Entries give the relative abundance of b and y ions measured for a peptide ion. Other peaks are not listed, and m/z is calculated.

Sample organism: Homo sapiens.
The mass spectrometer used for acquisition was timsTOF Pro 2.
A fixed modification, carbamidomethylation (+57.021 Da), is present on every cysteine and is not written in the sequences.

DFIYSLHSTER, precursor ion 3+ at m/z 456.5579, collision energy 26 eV
263.1026, 323 [b2]
415.2118, 687 [y7++]
492.2412, 666 [y4]
496.7434, 791 [y8++]
553.2855, 999 [y9++]
629.3002, 677 [y5]
742.3842, 427 [y6]
829.4163, 104 [y7]
992.4796, 125 [y8]

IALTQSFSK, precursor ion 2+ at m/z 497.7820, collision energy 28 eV
234.1448, 272 [y2]
298.2125, 372 [b3]
381.2133, 239 [y3]
399.2602, 572 [b4]
468.2453, 78 [y4]
596.3038, 161 [y5]
614.3508, 255 [b6]
697.3515, 927 [y6]
810.4356, 999 [y7]
881.4727, 599 [y8]

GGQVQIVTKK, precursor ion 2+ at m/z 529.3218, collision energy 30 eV
243.1088, 502 [b3]
275.2078, 441 [y2]
342.1772, 106 [b4]
376.2554, 691 [y3]
470.2358, 124 [b5]
475.3239, 583 [y4]
583.3198, 119 [b6]
588.4079, 631 [y5]
682.3882, 262 [b7]
716.4665, 999 [y6]
783.4359, 86 [b8]
815.5349, 737 [y7]
943.5935, 172 [y8]

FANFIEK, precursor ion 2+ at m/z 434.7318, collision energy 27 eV
219.1128, 43 [b2]
276.1554, 94 [y2]
333.1557, 180 [b3]
389.2395, 110 [y3]
480.2242, 51 [b4]
536.3079, 188 [y4]
593.3082, 14 [b5]
650.3508, 819 [y5]
721.3879, 999 [y6]
722.3508, 9 [b6]

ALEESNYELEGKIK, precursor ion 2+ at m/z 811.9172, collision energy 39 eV
388.2918, 460 [y3]
443.2137, 404 [b4]
445.3133, 606 [y4]
574.3559, 438 [y5]
807.3519, 786 [b7]
816.4825, 303 [y7]
979.5459, 550 [y8]
1049.4786, 606 [b9]
1093.5887, 135 [y9]
1178.5211, 640 [b10]
1180.6208, 999 [y10]
1309.6635, 135 [y11]
1438.7061, 123 [y12]

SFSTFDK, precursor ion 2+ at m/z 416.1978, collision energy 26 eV
262.1397, 154 [y2]
409.2082, 23 [y3]
423.1874, 15 [b4]
570.2559, 41 [b5]
597.2878, 999 [y5]
744.3563, 40 [y6]

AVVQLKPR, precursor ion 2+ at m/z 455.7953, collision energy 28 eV
270.1812, 44 [b3]
272.1717, 191 [y2]
398.2398, 85 [b4]
400.2667, 387 [y3]
511.3239, 154 [b5]
513.3508, 907 [y4]
639.4188, 51 [b6]
641.4093, 856 [y5]
740.4777, 999 [y6]
839.5461, 53 [y7]

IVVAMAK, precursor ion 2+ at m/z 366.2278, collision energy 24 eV
218.1499, 358 [y2]
349.1904, 469 [y3]
420.2275, 401 [y4]
519.2960, 999 [y5]
618.3643, 863 [y6]

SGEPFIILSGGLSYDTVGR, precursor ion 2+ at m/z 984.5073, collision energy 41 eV
371.1561, 230 [b4]
631.3086, 586 [b6]
744.3926, 494 [b7]
797.3788, 310 [y7]
857.4767, 368 [b8]
944.5088, 448 [b9]
967.4843, 517 [y9]
1024.5059, 850 [y10]
1111.5378, 517 [y11]
1171.6357, 999 [b12]
1224.6219, 299 [y12]
1337.7059, 781 [y13]

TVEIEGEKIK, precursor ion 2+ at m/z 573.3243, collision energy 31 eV
260.1969, 184 [y2]
330.1660, 423 [b3]
388.2918, 158 [y3]
443.2500, 219 [b4]
517.3344, 211 [y4]
572.2926, 92 [b5]
574.3559, 373 [y5]
629.3141, 154 [b6]
703.3985, 707 [y6]
758.3567, 219 [b7]
816.4825, 307 [y7]
886.4517, 88 [b8]
945.5251, 999 [y8]
999.5357, 161 [b9]
1044.5935, 158 [y9]

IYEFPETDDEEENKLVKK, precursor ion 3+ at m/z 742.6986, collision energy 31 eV
277.1547, 610 [b2]
406.1973, 779 [b3]
553.2657, 584 [b4]
837.4150, 779 [y14++]
880.4087, 415 [b7]
910.9493, 921 [y15++]
975.4706, 999 [y16++]
1057.0022, 779 [y17++]
1116.6259, 363 [y9]

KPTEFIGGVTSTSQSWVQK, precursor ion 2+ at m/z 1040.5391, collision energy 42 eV
374.2398, 589 [y3]
560.3191, 525 [y4]
603.3137, 999 [b5]
647.3511, 295 [y5]
716.3978, 282 [b6]
773.4192, 807 [b7]
775.4097, 730 [y6]
830.4407, 269 [b8]
862.4418, 628 [y7]
963.4894, 845 [y8]
1030.5568, 179 [b10]
1117.5887, 371 [b11]
1151.5691, 410 [y10]
1218.6365, 256 [b12]
1477.7645, 577 [y14]

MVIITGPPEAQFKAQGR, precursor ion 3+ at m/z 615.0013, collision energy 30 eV
231.1162, 373 [b2]
344.2002, 266 [b3]
431.2361, 266 [y4]
457.2843, 150 [b4]
517.7725, 116 [y9++]
558.3320, 113 [b5]
559.3311, 82 [y5]
566.2989, 330 [y10++]
614.8253, 501 [y11++]
615.3535, 214 [b6]
643.3360, 999 [y12++]
693.8599, 687 [y13++]
706.3995, 165 [y6]
742.4025, 247 [b14++]
750.4019, 702 [y14++]
806.9439, 226 [y15++]
834.4581, 95 [y7]
856.4781, 272 [y16++]
905.4952, 70 [y8]
1009.5387, 147 [b10]
1034.5377, 217 [y9]
1131.5906, 79 [y10]
1228.6433, 73 [y11]
1285.6648, 86 [y12]